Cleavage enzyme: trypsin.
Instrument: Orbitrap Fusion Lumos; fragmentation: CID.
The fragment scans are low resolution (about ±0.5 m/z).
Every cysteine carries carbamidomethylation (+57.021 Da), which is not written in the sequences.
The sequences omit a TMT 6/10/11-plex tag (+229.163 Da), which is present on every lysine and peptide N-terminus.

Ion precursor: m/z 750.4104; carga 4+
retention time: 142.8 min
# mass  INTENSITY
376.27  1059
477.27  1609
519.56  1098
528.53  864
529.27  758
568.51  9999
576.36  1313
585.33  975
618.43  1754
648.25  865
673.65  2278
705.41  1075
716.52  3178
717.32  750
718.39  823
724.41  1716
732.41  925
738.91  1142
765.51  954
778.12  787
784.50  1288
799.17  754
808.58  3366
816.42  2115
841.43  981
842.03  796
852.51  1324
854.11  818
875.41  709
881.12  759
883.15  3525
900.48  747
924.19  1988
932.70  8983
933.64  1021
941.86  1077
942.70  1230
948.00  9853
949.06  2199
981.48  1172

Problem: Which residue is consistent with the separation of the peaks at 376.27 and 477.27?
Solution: That is a gap of 101.00, so it matches threonine (T) (residue mass 101.05).

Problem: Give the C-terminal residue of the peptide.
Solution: It is lysine (K).

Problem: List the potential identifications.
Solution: AAFERESDVPLKSEEFEVTK
Confidence in the match: 99%

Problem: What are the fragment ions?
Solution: 376.27: y1; 477.27: y2; 576.36: y3; 705.41: y4; 852.51: y5; 981.48: y6; 778.12: y9++; 883.15: y11++; 932.70: y12++; 732.41: y15+++; 784.50: y16+++; 900.48: y19+++; 648.25: b4; 568.51: b8++; 673.65: b14+++; 716.52: b15+++; 808.58: b17+++; 875.41: b19+++

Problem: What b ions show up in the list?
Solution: b4, b8, b14, b15, b17 and b19.